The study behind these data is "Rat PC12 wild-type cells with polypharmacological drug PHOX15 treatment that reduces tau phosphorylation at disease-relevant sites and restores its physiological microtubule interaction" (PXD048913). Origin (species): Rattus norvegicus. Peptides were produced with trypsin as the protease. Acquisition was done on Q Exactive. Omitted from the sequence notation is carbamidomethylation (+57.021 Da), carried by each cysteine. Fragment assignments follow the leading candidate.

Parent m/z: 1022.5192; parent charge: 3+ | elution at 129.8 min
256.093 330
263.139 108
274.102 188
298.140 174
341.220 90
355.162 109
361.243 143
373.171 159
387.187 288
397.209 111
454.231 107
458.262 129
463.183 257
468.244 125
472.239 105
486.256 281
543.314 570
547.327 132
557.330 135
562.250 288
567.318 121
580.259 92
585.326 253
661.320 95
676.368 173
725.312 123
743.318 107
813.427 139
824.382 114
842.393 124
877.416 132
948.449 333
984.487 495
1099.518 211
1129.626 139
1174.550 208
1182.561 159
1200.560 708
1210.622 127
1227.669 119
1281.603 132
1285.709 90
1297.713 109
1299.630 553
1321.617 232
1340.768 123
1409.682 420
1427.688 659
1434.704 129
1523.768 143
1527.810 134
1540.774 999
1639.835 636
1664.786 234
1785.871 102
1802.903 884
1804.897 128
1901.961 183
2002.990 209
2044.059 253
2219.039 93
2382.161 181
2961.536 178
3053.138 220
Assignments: {"361.243": "y3", "547.327": "y4", "676.368": "y5", "813.427": "y6", "984.487": "y8", "1099.518": "y9", "1200.560": "y10", "1299.630": "y11", "1427.688": "y12", "1540.774": "y13", "1639.835": "y14", "1802.903": "y15", "1901.961": "y16", "2382.161": "y20", "472.239": "b5", "585.326": "b6", "1182.561": "y10-H2O", "1281.603": "y11-H2O", "1409.682": "y12-H2O", "1785.871": "y15-NH3", "454.231": "b5-H2O", "567.318": "b6-H2O", "557.330": "a6", "256.093": "internal GSE-H2O", "263.139": "internal VY", "274.102": "internal GSE", "341.220": "internal VIQ", "373.171": "internal VGSE", "387.187": "internal GSEL"}
Best match: VVGSELVDTYTVYVIQVTDGNHEWTIK, probability 99%
PTMs: none
Formula: C139H213N33O45
Calculated monoisotopic mass: 3064.5393 Da
Mass error: -1.2 ppm
Bond coverage: 16 of 26
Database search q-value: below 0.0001
Protein match: Nischarin (Nisch, Q4G017)
Organism: Rattus norvegicus
Observed mass: 3064.536 Da